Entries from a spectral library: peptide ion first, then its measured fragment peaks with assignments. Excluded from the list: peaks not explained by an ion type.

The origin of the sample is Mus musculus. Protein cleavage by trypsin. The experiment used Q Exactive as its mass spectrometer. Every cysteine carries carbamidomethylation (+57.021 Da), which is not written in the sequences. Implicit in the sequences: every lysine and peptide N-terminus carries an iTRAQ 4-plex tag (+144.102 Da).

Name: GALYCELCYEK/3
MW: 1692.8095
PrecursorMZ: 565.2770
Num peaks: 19
102.0550 16 imm E
133.0430 32 imm C(cam)
136.0760 61 imm Y
145.1080 25 intact tag
273.1680 16 b2
291.2150 100 y1
358.2570 17 a3
386.2520 71 b3
402.2490 20 y2-H2O
420.2580 39 y2
521.3220 22 a4
549.3160 48 b4
583.3220 51 y3
681.3530 11 a5
691.3370 29 b5-H2O
709.3510 21 b5
743.3510 45 y4
810.3940 7 a6
838.3890 49 b6
Certainty: almost certain, 99%

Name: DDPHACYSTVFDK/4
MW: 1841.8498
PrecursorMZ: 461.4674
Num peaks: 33
110.0710 10 imm H
120.0810 73 imm F
133.0430 6 imm C(cam)
136.0760 19 imm Y
145.1080 16 intact tag
207.1240 7 int PH-CO
209.1030 2 int HA
232.0750 8 int AC
235.1190 23 int PH
260.1360 8 b1
277.1590 4 y3²⁺
291.2150 100 y1
296.1060 10 int CY-CO
305.1410 36 b4²⁺
306.1570 8 int PHA
324.1010 3 int CY
340.6600 21 b5²⁺
375.1640 100 b2
406.2420 51 y2
420.6750 43 b6²⁺
466.1870 13 int PHAC
472.2160 7 b3
502.2070 7 b7²⁺
536.7180 12 b8-H2O²⁺
545.7230 3 b8²⁺
553.3110 47 y3
581.2790 7 a4
609.2750 18 b4
629.2500 5 int PHACY
652.3170 3 a5
652.3810 3 y4
680.3130 12 b5
840.3440 3 b6
Certainty: almost certain, 99%

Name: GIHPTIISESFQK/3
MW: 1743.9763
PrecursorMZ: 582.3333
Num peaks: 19
110.0710 59 imm H
120.0810 24 imm F
145.1080 20 intact tag
291.2150 62 y1
315.2150 18 b2
316.6850 100 b5-H2O²⁺
325.6910 40 b5²⁺
373.2280 20 b6-H2O²⁺
401.2640 8 y2-H2O
402.2460 17 y2-NH3
419.2740 14 y2
424.2790 28 a3
452.2740 57 b3
566.3430 16 y3
632.3640 13 b5-H2O
653.3750 29 y4
782.4190 11 y5
869.4500 33 y6
982.5340 13 y7
Certainty: almost certain, 99%

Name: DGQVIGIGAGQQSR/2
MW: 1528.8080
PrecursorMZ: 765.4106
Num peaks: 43
101.0710 2 imm Q
129.0660 2 int GA
145.1080 6 intact tag
158.0920 6 y1-NH3
175.1190 17 y1
186.0870 7 int GQ
228.1340 3 int QV
245.1240 3 y2-NH3
257.1240 3 int QQ
260.1360 17 b1
262.1510 5 y2
299.1720 2 int GIGA
314.1460 6 int GQQ
317.1570 7 b2
373.1830 5 y3-NH3
390.2090 3 y3
417.2210 33 a3
427.2040 4 b3-H2O
445.2160 100 b3
516.2890 24 a4
527.2580 2 b4-NH3
544.2840 43 b4
558.2590 3 y5-NH3
575.2900 6 y5
629.3730 3 a5
646.3270 5 y6
657.3680 9 b5
686.3200 5 y7-NH3
703.3470 27 y7
714.3890 11 b6
756.8990 2 precursor-NH3²⁺
816.4310 7 y8
855.4410 3 y9-H2O
856.4270 6 y9-NH3
873.4530 55 y9
884.4950 3 b8
968.5230 2 y10-H2O
969.5110 4 y10-NH3
986.5370 42 y10
1085.6050 16 y11
1196.6360 2 y12-NH3
1213.6580 2 y12
1270.6840 14 y13
Certainty: almost certain, 99%

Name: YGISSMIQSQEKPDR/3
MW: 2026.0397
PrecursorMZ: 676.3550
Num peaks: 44
101.0710 17 imm Q
104.0530 23 imm M
136.0760 29 imm Y
145.1080 52 intact tag
175.1190 100 y1
280.1770 9 a1
308.1730 17 b1
330.2010 27 y4²⁺
365.1940 19 b2
370.1720 10 y3-NH3
387.1980 56 y3
402.2460 28 int EK
450.2830 36 a3
478.2780 48 b3
502.2700 15 y7²⁺
547.3010 22 b4-H2O
557.7850 13 y8-NH3²⁺
565.3120 18 b4
566.2980 12 y8²⁺
617.3370 16 int SQEK
622.8390 9 y9²⁺
634.3320 64 b5-H2O
652.3420 64 b5
659.3960 44 y4
670.3510 12 precursor-H2O³⁺
731.8780 11 y11²⁺
755.3900 17 a6
765.3730 45 b6-H2O
775.3910 32 y12²⁺
783.3830 53 b6
788.4400 23 y5
860.4440 26 y14²⁺
896.4690 24 b7
899.4740 11 y6-NH3
916.4970 21 y6
986.5020 9 y7-NH3
1003.5290 85 y7
1113.5790 15 y8-H2O
1114.5630 37 y8-NH3
1131.5880 59 y8
1244.6720 28 y9
1375.7020 12 y10
1462.7380 11 y11
1549.7740 14 y12
Certainty: almost certain, 99%